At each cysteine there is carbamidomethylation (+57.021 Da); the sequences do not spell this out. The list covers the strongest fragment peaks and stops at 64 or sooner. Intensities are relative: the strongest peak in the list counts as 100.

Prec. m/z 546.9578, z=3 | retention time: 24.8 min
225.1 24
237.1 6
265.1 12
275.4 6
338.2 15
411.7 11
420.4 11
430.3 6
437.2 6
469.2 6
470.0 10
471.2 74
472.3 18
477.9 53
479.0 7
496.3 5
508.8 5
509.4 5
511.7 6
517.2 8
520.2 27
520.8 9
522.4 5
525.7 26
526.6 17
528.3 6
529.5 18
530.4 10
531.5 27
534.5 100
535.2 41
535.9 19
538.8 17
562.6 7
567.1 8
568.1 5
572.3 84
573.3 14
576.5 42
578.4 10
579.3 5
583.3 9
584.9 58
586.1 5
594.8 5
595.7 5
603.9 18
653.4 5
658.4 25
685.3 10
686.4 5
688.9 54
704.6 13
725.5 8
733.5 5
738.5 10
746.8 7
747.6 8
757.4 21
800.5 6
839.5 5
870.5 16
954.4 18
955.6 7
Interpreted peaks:
* 534.5 = b10++
* 572.3 = y5+
* 471.2 = y4+
* 584.9 = b11++
* 477.9 = b9++
* 531.5 = y9++
* 472.3 = y4+ isotope
* 954.4 = b9+
* 573.3 = y5+ isotope
* 704.6 = y13-H2O++
* 420.4 = b8++
* 578.4 = b6+
* 685.3 = y6+
* 725.5 = b7+
* 955.6 = b9+ isotope
* 746.8 = b14++
* 800.5 = y7+
* 839.5 = b8+
* 686.4 = y6+ isotope
Potential peptides:
  NVHGAVFNDLTPVQK, 99%
Modified residues: none
Theoretical neutral mass: 1637.8526 Da
Error: -0.6 ppm
Backbone bonds with an ion: 7 of 14
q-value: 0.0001
From protein: Uncharacterized protein (TB927.1.1200, Q4GZ99)
Species: Trypanosoma brucei
Precursor neutral mass: 1637.852 Da
Residues whose order the peaks leave open: N1-V6, P12-Q14

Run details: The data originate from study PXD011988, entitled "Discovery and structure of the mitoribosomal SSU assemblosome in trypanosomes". Organism of origin: Trypanosoma brucei brucei TREU927. Recorded for this sample: strain: TREU927; material: affinity-purified mitoribosomal small subunit assembly intermediate. The proteins had been digested by trypsin. Data were collected on LTQ Orbitrap Elite. The fragment scans are low resolution (about ±0.5 m/z).